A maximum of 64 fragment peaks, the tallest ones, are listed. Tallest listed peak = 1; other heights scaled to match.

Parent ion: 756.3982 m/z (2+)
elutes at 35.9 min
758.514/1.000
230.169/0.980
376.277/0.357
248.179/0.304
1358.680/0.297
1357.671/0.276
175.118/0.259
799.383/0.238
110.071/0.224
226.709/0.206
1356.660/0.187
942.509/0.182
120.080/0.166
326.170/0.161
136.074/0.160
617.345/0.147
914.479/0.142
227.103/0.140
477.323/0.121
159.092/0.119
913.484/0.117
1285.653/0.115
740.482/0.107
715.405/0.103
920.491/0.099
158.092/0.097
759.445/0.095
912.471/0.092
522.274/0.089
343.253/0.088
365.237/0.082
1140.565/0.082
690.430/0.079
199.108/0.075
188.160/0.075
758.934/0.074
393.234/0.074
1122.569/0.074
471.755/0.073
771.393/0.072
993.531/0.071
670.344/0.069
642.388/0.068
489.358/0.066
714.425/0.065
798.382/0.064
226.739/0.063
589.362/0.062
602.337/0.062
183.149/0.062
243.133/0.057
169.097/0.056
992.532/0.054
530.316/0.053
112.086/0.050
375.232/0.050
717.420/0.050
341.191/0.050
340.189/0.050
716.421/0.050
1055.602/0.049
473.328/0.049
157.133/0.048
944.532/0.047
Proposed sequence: [+229.1629]-YEFELPELSR
Estimated probability: 90%
PTMs: a TMT 6/10/11-plex tag on the N-terminus; Molecular formula: C67[13C]4H107N14[15N]O21; Matched intensity: 24%; Backbone bonds with an ion: 5 of 9; Measured neutral mass: 1510.782 Da; Stretches of unproven order: F3-E4, L5-E7, L8-S9
Fragment assignments: [(230.169, "cleaved tag"), (175.118, "y1"), (120.080, "imm. F"), (136.074, "imm. Y"), (158.092, "y1-NH3"), (522.274, "b2"), (365.237, "a1"), (393.234, "b1"), (798.382, "b4"), (112.086, "imm. R-NH3"), (375.232, "y3")]

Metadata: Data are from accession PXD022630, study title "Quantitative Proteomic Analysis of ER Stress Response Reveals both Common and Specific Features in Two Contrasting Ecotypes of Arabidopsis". Species of origin: Arabidopsis thaliana. The proteins were cleaved with trypsin. Run on Q Exactive, fragmented with HCD.